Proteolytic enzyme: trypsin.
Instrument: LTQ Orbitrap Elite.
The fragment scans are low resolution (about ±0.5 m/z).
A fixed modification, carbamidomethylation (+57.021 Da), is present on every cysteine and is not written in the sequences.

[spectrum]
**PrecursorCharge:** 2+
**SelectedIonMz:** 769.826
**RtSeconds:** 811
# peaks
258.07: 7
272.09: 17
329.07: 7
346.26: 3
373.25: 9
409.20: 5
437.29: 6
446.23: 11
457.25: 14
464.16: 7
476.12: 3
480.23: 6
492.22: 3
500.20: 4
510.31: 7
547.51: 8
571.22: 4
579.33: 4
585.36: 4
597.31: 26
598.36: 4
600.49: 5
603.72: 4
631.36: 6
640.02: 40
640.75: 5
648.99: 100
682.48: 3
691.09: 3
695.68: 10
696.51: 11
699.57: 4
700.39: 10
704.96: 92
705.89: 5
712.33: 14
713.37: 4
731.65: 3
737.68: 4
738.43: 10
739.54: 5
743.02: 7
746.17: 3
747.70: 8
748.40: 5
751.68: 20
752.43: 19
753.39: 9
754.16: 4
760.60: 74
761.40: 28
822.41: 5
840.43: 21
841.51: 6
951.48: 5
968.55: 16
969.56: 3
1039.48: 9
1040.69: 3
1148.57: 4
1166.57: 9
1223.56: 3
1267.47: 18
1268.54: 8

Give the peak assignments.
272.09 y(2), 373.25 y(3), 510.31 y(4), 597.31 y(5), 712.33 y(6), 840.43 y(7), 968.55 y(8), 1039.48 y(9), 648.99 y(11)^2, 500.20 b(4), 571.22 b(5), 1166.57 b(10), 1267.47 b(11), 492.22 y(4)-H2O, 579.33 y(5)-H2O, 822.41 y(7)-H2O, 951.48 y(8)-NH3, 640.02 y(11)-H2O^2, 1148.57 b(10)-H2O, 760.60 parent-H2O^2, 598.36 y(5) isotope, 713.37 y(6) isotope, 841.51 y(7) isotope, 969.56 y(8) isotope, 1268.54 b(11) isotope

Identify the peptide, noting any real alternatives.
#1 [Gln->pyro-Glu]-QMPCAQQDSHTPR (high)

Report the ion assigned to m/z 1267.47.
The peak at m/z 1267.47 is assigned to b(11), which represents the first 11 residues (QMPCAQQDSHT), charge 1+.

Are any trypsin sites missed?
No, none.

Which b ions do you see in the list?
b4, b5, b10 and b11.